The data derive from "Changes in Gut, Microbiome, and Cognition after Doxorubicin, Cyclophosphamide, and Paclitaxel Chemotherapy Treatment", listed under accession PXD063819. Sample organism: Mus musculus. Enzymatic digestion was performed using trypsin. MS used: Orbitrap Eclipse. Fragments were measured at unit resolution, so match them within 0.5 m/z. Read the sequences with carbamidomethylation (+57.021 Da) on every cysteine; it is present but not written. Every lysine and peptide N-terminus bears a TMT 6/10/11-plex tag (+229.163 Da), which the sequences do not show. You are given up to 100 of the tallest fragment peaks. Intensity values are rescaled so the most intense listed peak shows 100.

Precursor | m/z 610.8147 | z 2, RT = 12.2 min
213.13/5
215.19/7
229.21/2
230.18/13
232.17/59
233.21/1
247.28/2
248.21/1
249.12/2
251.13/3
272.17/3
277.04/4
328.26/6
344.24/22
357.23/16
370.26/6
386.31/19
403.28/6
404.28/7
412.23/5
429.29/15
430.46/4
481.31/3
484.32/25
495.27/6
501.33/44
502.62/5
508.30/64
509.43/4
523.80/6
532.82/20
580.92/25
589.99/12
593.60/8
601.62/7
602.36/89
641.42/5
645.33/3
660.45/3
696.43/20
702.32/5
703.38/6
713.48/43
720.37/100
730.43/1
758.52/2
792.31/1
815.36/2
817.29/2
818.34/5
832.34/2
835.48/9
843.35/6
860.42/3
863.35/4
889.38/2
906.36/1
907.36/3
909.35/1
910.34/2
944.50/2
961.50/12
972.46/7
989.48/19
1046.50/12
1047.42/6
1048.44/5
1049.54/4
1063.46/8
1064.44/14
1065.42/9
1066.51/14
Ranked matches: {"RDPDFEGR": "99%"}
Intensity explained: 59% | Cleavages seen: 6 of 7 | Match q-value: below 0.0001 | Species: Mus musculus | Stretches of unproven order: P3-D4
Assigned peaks: 720.37 y6, 508.30 y4, 232.17 y2, 501.33 b2, 713.48 b4, 484.32 b2-17, 344.24 y3-17, 696.43 b4-17, 989.48 b6, 386.31 b1, 357.23 b4(2+), 1046.50 b7, 961.50 a6, 835.48 y7, 215.19 y2-17, 972.46 b6-17, 703.38 y6-17, 1047.42 b7 13C, 818.34 y7-17, 702.32 y6-18, 509.43 y4 13C, 860.42 b5, 817.29 y7-18